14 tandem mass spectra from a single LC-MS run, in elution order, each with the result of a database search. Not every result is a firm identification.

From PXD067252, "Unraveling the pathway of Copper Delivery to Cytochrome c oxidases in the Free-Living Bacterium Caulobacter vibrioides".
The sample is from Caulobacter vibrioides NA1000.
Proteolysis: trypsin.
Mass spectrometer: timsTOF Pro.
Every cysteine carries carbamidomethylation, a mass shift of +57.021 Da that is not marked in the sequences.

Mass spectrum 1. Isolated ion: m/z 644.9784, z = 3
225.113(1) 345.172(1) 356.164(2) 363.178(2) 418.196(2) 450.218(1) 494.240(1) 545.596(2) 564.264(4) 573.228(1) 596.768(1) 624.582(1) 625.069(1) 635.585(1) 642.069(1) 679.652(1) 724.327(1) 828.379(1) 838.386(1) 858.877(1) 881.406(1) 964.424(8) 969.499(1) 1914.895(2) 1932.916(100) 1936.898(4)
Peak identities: y3+ = 363.178; y7++ = 418.196; y8+ = 964.424; b9+ = 969.499; y3-H2O+ = 345.172; precursor+ = 1932.916
ID: IEGVADIRDESNRDGMR - about even, 60%

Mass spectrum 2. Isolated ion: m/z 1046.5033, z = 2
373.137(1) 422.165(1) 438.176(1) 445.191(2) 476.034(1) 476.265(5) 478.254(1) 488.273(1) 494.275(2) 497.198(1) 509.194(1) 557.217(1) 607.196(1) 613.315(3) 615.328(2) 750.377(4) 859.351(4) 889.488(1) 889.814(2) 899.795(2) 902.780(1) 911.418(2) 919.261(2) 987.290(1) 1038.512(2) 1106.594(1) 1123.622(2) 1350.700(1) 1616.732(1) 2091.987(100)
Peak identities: y4+ = 476.265; y5+ = 613.315; y6+ = 750.377; b9+ = 859.351; b15+ = 1616.732; b6-H2O+ = 497.198; precursor+ = 2091.987
ID: AAEGDATQDQELLHHPGFR - about even, 60%

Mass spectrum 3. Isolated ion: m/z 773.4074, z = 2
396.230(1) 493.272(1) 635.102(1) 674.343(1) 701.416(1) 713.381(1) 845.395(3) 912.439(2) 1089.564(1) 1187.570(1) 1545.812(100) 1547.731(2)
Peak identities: y7+ = 701.416; b7+ = 845.395; b11+ = 1187.570; precursor+ = 1545.812
ID: REEVTTEGGLDVIK - about even, 60%

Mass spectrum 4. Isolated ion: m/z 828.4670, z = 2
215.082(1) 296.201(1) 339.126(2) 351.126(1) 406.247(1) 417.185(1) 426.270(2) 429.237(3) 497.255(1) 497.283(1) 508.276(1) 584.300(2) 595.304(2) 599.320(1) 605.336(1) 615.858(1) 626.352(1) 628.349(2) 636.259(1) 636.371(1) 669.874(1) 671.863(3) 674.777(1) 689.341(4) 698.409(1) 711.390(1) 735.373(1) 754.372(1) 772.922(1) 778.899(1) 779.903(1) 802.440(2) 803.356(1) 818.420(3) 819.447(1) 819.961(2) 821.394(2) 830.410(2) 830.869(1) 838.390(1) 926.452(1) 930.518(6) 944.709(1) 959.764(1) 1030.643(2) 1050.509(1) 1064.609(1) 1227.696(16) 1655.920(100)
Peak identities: y7+ = 689.341; y8+ = 802.440; y9+ = 930.518; y12+ = 1227.696; y13++ = 671.863; b4+ = 429.237; y12-H2O++ = 605.336; b3-H2O+ = 296.201; b5-H2O+ = 508.276; b14-NH3++ = 711.390; precursor-H2O++ = 819.447; precursor-NH3++ = 819.961; precursor+ = 1655.920; int PTVK = 426.270
ID: LSIDPTVKLPADSTAK - highly likely, 90%

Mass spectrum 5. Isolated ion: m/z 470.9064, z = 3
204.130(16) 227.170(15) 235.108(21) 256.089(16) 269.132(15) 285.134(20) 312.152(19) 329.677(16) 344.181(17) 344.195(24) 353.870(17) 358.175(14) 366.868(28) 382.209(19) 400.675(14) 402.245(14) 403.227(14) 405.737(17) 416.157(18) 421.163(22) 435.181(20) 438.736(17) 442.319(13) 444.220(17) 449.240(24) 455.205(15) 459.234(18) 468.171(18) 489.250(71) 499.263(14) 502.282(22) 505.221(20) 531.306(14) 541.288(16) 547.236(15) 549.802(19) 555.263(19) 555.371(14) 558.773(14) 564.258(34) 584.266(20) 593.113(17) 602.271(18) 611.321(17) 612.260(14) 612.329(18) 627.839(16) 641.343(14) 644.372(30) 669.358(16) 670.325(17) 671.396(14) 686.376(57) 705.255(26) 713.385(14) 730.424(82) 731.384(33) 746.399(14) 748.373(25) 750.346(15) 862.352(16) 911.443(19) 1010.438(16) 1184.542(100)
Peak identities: y5+ = 611.321; y6+ = 748.373; y7+ = 911.443; y9++ = 564.258; y10+ = 1184.542; y8-NH3++ = 505.221; y9-H2O++ = 555.263; y10-NH3++ = 584.266
ID: ILGTDYHMSFVK - highly likely, 90%

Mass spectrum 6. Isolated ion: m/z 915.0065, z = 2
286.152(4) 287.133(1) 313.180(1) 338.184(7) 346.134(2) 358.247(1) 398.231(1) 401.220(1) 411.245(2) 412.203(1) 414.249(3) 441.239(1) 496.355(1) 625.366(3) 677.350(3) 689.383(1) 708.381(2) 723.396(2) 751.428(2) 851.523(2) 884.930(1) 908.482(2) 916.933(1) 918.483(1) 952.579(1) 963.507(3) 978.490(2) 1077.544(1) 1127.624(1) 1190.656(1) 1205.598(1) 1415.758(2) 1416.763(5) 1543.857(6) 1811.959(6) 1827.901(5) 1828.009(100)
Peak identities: y2+ = 338.184; y8+ = 978.490; y10+ = 1190.656; y12+ = 1415.758; y12++ = 708.381; y13+ = 1543.857; b2+ = 286.152; b3+ = 414.249; b7+ = 851.523
ID: WVKPQLVVQGQLDYR - highly likely, 90%

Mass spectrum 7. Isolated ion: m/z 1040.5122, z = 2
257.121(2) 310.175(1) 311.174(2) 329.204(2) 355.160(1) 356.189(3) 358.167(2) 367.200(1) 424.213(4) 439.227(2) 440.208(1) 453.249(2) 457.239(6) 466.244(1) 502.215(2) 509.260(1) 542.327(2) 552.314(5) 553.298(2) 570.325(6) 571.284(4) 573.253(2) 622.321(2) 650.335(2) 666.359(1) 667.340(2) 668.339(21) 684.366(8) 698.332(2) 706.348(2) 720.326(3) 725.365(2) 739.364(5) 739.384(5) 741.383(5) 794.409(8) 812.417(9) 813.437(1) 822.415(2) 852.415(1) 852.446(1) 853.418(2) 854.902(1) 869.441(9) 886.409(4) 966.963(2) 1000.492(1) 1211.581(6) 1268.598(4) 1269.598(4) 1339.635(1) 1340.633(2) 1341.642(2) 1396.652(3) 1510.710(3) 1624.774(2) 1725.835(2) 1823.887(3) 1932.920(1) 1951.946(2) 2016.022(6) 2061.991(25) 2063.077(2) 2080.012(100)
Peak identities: y2+ = 310.175; y3+ = 367.200; y4+ = 424.213; y5+ = 571.284; y6+ = 668.339; y7+ = 739.384; y8+ = 886.409; y11+ = 1211.581; y12+ = 1268.598; y13+ = 1339.635; y14+ = 1396.652; y15+ = 1510.710; y18+ = 1823.887; y19+ = 1951.946; b3+ = 257.121; b4+ = 356.189; b5+ = 457.239; b6+ = 570.325; b7+ = 684.366; b8+ = 741.383; b9+ = 812.417; b10+ = 869.441; b14+ = 1341.642; y8-CH4SO+ = 822.415; b5-H2O+ = 439.227; b5-NH3+ = 440.208; b6-H2O+ = 552.314; b6-NH3+ = 553.298; b7-H2O+ = 666.359; b7-NH3+ = 667.340; b9-H2O+ = 794.409; b10-NH3+ = 852.415; a6+ = 542.327; precursor+ = 2080.012; y12+ iso1 = 1269.598; y13+ iso1 = 1340.633
ID: AGQVTLNGAGPDLM[Oxidation]APFGGYK - almost certain, 99%

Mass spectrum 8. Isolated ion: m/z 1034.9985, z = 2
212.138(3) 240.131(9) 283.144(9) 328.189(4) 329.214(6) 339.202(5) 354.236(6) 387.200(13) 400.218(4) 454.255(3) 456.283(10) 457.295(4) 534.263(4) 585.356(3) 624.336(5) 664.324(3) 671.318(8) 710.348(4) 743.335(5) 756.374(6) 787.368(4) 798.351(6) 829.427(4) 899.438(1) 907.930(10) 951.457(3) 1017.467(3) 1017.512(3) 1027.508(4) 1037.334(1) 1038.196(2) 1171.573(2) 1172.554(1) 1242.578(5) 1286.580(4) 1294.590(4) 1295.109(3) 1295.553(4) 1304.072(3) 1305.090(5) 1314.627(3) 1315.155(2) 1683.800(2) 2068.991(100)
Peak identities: y3+ = 387.200; y4+ = 534.263; y7+ = 899.438; y10+ = 1242.578; y13++ = 743.335; b5+ = 456.283; y14-H2O++ = 798.351; b3-H2O+ = 240.131; b4-H2O+ = 339.202; b7-NH3+ = 624.336; precursor+ = 2068.991
ID: GLSVVQGDADLDLDHFPDR - highly likely, 90%

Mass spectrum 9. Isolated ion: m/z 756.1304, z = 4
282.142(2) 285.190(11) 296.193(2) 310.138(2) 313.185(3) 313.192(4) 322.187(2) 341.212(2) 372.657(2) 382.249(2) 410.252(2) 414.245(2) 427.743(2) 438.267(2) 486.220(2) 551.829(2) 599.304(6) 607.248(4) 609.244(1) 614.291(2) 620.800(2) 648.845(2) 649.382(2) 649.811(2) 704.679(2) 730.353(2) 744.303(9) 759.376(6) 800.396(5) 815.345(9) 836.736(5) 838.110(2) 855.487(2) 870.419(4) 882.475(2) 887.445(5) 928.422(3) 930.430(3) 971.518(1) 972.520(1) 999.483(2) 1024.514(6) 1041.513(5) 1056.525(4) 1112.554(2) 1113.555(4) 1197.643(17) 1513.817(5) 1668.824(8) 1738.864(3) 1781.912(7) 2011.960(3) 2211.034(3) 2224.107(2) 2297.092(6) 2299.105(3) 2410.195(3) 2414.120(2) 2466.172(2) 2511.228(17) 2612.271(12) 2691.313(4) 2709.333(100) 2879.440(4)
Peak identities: y5+ = 607.248; y6+ = 744.303; y6++ = 372.657; y7+ = 815.345; y8+ = 928.422; y9+ = 1041.513; y10+ = 1112.554; y11++ = 614.291; y12++ = 649.811; y18+ = 2011.960; y21+ = 2297.092; y22+ = 2410.195; y23+ = 2511.228; y24+ = 2612.271; y25+ = 2709.333; y27+ = 2879.440; b4+ = 313.185; y25-H2O+ = 2691.313; a4+ = 285.190; int IAH = 322.187; int PTTLAD = 599.304
ID: AAGLPTTLADVRPEPFSADALIAHCGQDK - almost certain, 99%

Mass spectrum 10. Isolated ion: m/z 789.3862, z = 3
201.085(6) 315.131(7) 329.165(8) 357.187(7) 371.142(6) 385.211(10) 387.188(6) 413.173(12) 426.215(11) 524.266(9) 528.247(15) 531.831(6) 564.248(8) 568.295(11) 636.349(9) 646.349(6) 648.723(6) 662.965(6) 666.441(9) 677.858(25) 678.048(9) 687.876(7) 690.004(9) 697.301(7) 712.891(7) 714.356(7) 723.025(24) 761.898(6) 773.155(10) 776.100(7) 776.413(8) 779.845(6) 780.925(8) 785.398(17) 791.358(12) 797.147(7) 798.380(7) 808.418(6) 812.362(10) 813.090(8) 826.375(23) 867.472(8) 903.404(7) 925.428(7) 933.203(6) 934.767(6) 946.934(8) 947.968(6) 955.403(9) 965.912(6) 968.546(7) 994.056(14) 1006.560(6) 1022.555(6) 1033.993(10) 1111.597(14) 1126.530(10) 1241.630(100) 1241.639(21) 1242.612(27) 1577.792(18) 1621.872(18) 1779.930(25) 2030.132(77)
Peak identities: y4+ = 528.247; y6+ = 714.356; y7+ = 785.398; y9++ = 524.266; y11+ = 1241.630; y12++ = 677.858; y16+ = 1779.930; y17++ = 947.968; y19++ = 1033.993; b2+ = 201.085; y13-H2O++ = 761.898; int PAAW = 426.215; int PAAWLP = 636.349
ID: AEVGDDPAAWLPPYVASVSEHR - highly likely, 90%

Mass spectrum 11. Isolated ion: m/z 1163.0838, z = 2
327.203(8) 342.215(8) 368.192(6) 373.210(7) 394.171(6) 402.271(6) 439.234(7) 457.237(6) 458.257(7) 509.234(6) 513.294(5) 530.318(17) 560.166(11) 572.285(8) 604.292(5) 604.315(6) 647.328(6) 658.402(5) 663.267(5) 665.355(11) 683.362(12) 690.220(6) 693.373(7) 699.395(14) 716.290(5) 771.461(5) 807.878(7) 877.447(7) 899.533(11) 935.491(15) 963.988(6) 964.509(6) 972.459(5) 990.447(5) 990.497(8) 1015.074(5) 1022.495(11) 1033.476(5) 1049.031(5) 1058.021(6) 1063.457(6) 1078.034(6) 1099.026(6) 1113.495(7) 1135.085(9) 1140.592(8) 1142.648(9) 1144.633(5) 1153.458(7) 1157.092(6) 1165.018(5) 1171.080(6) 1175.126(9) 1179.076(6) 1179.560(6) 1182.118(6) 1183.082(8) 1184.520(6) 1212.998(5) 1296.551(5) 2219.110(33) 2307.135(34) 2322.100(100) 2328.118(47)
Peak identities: y4+ = 402.271; y7+ = 771.461; y8+ = 899.533; b5+ = 457.237; b6+ = 604.315; b11+ = 1184.520; y5-NH3+ = 513.294; b4-H2O+ = 368.192; b5-H2O+ = 439.234; b10-CH4SO+ = 1033.476
ID: ALSNAFNMM[Oxidation]TSELQLQQAALK - about even, 55%; else ALSNAFNM[Oxidation]MTSELQLQQAALK - less likely, 30%

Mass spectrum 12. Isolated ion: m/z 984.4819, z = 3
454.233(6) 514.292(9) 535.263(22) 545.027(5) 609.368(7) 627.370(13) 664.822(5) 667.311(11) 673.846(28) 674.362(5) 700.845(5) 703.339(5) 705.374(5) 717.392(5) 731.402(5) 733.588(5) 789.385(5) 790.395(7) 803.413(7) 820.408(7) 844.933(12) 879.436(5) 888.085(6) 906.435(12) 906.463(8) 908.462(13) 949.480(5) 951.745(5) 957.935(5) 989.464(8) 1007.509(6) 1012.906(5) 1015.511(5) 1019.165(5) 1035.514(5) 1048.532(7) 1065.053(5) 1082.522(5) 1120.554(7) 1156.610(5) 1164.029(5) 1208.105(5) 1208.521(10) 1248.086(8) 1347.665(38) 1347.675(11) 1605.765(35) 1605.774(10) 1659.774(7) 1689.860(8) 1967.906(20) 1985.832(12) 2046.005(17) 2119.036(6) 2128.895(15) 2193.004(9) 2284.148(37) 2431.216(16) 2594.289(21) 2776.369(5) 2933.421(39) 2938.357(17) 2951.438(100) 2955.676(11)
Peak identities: y4+ = 535.263; y6+ = 705.374; y12++ = 673.846; y20+ = 2284.148; y21+ = 2431.216; y22+ = 2594.289; b14+ = 1605.774; b18+ = 2046.005; y17-H2O++ = 949.480; precursor+ = 2951.438
ID: GNSVYFPDRVEPMLPETLSNGLCSLR - highly likely, 90%

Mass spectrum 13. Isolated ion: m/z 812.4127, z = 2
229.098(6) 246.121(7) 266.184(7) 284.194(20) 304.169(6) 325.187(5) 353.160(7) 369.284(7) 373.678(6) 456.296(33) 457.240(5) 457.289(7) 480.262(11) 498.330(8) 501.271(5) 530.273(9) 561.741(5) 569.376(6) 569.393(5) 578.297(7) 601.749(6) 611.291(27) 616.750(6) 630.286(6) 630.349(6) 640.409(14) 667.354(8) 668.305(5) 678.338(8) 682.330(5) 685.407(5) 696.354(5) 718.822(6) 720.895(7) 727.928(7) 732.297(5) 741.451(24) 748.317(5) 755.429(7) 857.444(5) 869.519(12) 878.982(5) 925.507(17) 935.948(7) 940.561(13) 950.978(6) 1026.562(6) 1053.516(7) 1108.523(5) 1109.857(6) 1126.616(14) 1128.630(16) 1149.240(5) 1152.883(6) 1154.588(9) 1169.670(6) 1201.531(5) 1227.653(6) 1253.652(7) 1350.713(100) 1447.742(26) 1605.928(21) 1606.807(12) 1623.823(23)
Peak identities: y4+ = 480.262; y5+ = 611.291; y10+ = 1154.588; y11+ = 1253.652; y12+ = 1350.713; y12-NH3++ = 667.354; b3-H2O+ = 353.160; b6-H2O+ = 682.330; a2+ = 246.121; precursor+ = 1623.823
ID: WSPVTESLLMYAAR - highly likely, 90%
Probable co-eluting peptide: GLLLTDAAQTALPALR, 2+, precursor 812.47. Ions: y4+ = 456.296; b5+ = 498.330; y5+ = 569.376; b8+ = 755.429; y8+ = 869.519; y9+ = 940.561; y11+ = 1126.616

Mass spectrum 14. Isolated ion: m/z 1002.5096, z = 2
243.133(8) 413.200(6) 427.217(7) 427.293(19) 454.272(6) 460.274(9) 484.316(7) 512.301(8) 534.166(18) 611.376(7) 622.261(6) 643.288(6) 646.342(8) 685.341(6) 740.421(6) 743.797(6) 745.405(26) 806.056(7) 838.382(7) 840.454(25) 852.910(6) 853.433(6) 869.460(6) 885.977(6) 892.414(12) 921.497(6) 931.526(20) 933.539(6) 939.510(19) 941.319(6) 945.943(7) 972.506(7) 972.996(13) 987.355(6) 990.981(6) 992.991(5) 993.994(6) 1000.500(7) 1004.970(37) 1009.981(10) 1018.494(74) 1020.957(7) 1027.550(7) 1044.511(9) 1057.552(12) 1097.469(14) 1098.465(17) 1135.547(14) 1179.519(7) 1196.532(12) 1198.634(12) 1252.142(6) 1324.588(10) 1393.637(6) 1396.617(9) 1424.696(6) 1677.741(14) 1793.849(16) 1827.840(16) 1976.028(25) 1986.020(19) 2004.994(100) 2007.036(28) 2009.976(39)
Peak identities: y4+ = 460.274; y6+ = 646.342; y7+ = 745.405; y10+ = 1135.547; y12+ = 1393.637; y17++ = 945.943; b5+ = 512.301; b6+ = 611.376; b7+ = 740.421; b8+ = 869.460; a5+ = 484.316; precursor-NH3++ = 993.994
ID: IVLEGVEEGWM[Oxidation]VADEIAK - highly likely, 90%